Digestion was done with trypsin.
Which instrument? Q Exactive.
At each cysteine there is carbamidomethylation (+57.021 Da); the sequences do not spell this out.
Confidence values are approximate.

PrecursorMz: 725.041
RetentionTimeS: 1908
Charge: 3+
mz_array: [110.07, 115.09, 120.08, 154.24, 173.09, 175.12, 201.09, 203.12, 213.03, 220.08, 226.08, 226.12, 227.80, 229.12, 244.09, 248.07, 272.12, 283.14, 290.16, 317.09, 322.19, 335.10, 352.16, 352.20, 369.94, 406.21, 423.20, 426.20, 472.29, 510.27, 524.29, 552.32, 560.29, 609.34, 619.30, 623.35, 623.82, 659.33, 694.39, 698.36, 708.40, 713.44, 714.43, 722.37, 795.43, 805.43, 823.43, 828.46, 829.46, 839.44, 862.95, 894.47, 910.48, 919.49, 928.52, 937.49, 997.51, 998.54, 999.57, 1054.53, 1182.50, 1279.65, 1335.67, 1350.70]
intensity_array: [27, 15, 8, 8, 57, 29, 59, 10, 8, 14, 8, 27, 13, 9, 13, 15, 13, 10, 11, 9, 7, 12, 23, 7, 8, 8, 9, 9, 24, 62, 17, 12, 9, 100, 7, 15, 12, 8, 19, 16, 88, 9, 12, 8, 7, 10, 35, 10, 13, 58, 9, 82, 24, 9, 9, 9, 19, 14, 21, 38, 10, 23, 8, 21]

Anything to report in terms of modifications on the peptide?
None to report.

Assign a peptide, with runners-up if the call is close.
AEATTLHVAPQGSAMVVSTFR
ID confidence: 0.99

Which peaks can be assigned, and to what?
110.07 is imm(H) | 120.08 is imm(F) | 173.09 is a(2) | 175.12 is y(1) | 201.09 is b(2) | 226.12 is PQ internal | 272.12 is b(3) | 283.14 is PQG internal | 322.19 is y(2) | 352.20 is TLH internal | 406.21 is y(3)-NH3 | 510.27 is y(4) | 560.29 is b(11)^2 | 609.34 is y(5) | 659.33 is b(14)-NH3^2 | 708.40 is y(6) | 823.43 is b(8) | 839.44 is y(7) | 894.47 is b(9) | 910.48 is y(8) | 997.51 is y(9) | 1054.53 is y(10) | 1279.65 is y(12)

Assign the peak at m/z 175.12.
The annotation at m/z 175.12 is y(1), which stands for the last residue (R), charge 1+.

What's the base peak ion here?
For m/z 609.34, the assignment is y(5): the last 5 residues (VSTFR), charge 1+.